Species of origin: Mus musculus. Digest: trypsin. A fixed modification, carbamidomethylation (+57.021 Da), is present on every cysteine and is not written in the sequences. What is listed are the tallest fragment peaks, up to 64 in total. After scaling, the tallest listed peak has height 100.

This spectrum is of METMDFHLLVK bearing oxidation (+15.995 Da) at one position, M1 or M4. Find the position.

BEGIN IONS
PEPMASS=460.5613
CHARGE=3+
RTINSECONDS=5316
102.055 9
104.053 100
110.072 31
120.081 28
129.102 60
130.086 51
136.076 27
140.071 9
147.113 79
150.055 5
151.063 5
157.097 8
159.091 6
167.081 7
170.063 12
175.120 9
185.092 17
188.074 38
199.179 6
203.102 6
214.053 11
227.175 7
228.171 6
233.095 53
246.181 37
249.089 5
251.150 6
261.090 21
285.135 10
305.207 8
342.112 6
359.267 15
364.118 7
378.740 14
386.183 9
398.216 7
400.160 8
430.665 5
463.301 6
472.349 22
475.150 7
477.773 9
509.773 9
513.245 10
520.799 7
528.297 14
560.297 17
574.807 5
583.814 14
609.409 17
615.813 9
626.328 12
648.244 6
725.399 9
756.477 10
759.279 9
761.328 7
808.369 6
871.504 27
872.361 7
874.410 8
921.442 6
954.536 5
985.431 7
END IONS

It is M4, and not M1, that fits b2 at 261.090, y8(2+) at 509.773 and y9(2+) at 560.297. The modification is located at M4, i.e. METM[Oxidation]DFHLLVK.

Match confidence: very high
Peak annotations: 104.053 = Imm-M, 147.113 = y1, 129.102 = y1-18, 233.095 = a2, 130.086 = y1-17, 246.181 = y2, 110.072 = Imm-H, 120.081 = Imm-F, 871.504 = y7, 472.349 = y4, 261.090 = b2, 609.409 = y5, 560.297 = y9(2+), 359.267 = y3, 378.740 = y6(2+), 528.297 = y9-64(2+), 513.245 = int DFHL, 756.477 = y6, 285.135 = int FH, 102.055 = Imm-E, 615.813 = y10-18(2+), 509.773 = y8(2+), 477.773 = y8-64(2+), 305.207 = y5(2+), 400.160 = int DFH, 364.118 = int TM[Oxidation]D, 227.175 = int LL, 398.216 = int FHL, 251.150 = int HL, 228.171 = y2-18, 463.301 = int HLLV, 199.179 = int LL-28, 954.536 = y8-64, 249.089 = int TM[Oxidation]